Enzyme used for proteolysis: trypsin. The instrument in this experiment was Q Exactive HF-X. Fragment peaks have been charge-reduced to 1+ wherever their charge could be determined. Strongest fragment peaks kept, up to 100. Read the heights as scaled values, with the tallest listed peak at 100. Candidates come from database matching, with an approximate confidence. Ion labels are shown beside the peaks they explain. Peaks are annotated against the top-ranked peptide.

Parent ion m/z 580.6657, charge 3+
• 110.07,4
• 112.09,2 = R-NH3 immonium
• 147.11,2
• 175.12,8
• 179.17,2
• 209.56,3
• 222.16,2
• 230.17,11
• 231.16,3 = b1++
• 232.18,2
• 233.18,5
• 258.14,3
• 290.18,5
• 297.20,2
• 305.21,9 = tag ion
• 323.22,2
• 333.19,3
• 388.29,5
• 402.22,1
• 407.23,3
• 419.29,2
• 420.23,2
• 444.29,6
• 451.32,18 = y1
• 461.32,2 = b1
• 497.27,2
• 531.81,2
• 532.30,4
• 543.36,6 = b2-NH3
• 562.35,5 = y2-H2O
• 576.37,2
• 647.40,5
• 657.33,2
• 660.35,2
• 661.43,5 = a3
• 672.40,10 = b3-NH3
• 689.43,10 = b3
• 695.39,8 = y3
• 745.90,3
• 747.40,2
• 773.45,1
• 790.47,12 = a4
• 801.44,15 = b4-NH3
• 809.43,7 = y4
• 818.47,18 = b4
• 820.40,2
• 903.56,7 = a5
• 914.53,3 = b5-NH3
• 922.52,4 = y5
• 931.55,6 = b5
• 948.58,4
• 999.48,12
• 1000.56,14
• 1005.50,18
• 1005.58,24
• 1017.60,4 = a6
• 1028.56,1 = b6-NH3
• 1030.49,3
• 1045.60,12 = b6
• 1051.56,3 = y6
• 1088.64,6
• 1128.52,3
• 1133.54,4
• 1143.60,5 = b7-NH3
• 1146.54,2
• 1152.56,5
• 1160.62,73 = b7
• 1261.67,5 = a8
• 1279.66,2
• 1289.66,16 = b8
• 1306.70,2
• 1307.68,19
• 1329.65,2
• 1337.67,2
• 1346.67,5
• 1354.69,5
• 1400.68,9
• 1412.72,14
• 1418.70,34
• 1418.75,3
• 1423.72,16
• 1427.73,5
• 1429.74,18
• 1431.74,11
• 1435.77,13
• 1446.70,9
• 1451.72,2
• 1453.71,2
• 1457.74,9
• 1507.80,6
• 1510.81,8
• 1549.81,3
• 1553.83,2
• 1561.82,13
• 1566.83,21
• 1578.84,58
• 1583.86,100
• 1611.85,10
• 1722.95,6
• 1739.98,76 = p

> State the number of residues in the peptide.
Length: 9 residues.

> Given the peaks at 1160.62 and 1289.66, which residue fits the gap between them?
Between the peaks lies a gap of 129.04, matching glutamate (E), for which the residue mass is 129.04.

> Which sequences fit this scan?
[+304.2071]-RVEELNDEK[+304.2071] (0.99)